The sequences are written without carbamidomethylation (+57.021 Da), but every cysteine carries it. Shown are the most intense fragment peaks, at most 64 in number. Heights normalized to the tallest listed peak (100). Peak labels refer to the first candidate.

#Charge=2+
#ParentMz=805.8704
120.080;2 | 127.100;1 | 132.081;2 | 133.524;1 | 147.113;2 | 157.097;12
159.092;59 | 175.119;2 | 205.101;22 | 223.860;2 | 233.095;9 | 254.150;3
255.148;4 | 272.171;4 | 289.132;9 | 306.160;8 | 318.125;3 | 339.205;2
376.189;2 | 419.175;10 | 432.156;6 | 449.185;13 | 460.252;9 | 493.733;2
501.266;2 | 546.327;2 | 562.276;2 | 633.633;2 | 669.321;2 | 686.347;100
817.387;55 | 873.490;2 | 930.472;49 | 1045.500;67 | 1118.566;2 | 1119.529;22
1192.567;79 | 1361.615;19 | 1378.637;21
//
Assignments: imm F (120.080), imm W (159.092), y1 (175.119), a2 (205.101), b2 (233.095), y2-NH3 (255.148), y2 (272.171), internal MW (318.125), internal FDL (376.189), b3 (419.175), internal WFD (449.185), y4 (460.252), y6-NH3 (669.321), y6 (686.347), y7 (817.387), y8 (930.472), y9 (1045.500), y10 (1192.567), y11-NH3 (1361.615), y11 (1378.637)
Rank 1: TMWFDLMPETSPR (99%)
Calculated mass: 1609.7269 Da | Mass error: -0.4 ppm | Explained intensity: 87% | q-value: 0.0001 | Protein: Extended synaptotagmin-2-A isoform X1 (LOC113492714, A0A7E5VCV0) | Organism: Trichoplusia ni | Order not fixed by the main ion series: T1-M2, P8-E9, T10-S11

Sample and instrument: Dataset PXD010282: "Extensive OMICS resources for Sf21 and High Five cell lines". The study covers Spodoptera frugiperda and Trichoplusia ni. Conditions of this sample: strain: High Five; material: cells; extract: tryptic peptides, high pH reversed-phase prefractionated; method: MaxQuant Andromeda peak list, HCD FTMS. The enzyme used for digestion was trypsin. These are deconvoluted peaks, so an ion of higher charge, the precursor included, can appear at its 1+ m/z.